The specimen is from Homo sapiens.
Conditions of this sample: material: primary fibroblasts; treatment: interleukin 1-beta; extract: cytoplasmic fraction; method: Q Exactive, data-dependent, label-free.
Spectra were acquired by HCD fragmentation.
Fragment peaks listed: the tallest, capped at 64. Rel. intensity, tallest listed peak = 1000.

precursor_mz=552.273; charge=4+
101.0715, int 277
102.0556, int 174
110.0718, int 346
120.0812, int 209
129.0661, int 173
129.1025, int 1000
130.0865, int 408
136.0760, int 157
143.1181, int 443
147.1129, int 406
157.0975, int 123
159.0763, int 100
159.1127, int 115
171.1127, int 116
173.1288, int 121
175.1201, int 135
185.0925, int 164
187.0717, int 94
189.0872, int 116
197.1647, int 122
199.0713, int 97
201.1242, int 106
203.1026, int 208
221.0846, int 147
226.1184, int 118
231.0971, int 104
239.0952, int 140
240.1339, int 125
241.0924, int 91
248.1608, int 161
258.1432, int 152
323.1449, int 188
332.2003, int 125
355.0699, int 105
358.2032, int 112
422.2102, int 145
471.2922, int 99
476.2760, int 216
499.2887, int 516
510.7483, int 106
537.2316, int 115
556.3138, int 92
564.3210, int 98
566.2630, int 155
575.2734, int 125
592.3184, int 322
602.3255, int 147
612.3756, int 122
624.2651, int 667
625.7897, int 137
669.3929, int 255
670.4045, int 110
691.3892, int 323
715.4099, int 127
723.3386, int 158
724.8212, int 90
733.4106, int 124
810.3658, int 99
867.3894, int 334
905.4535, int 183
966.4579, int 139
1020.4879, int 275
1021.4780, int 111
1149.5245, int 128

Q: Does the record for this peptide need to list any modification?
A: No.

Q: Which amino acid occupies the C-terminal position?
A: Lysine [K].

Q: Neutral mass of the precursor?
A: The calculation (m/z − 1.00728) × 4 returns 2205.063 Da.

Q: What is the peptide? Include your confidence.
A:
#1 KLEGALGADTTEDGDEKSLEK	99%

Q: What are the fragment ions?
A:
147.1129,y1
476.2760,y4
733.4106,y6
905.4535,y8
1020.4879,y9
510.7483,y9^2+
1149.5245,y10
575.2734,y10^2+
625.7897,y11^2+
499.2887,b5
612.3756,b6
669.3929,b7
129.1025,y1-18
130.0865,y1-17
258.1432,y2-18
715.4099,y6-18
358.2032,y6-18^2+
566.2630,y10-18^2+
724.8212,y13-18^2+
1021.4780,b20-18^2+
471.2922,a5
102.0556,imm(E)

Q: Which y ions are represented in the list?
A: y1, y4, y6, y8, y9, y10 and y11.

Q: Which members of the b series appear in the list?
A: b5, b6 and b7.

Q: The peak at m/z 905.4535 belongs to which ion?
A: m/z 905.4535 = y8; the last 8 residues (GDEKSLEK), charge 1+.

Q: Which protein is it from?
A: Myoferlin (MYOF, Q9NZM1), residues 1093 to 1113.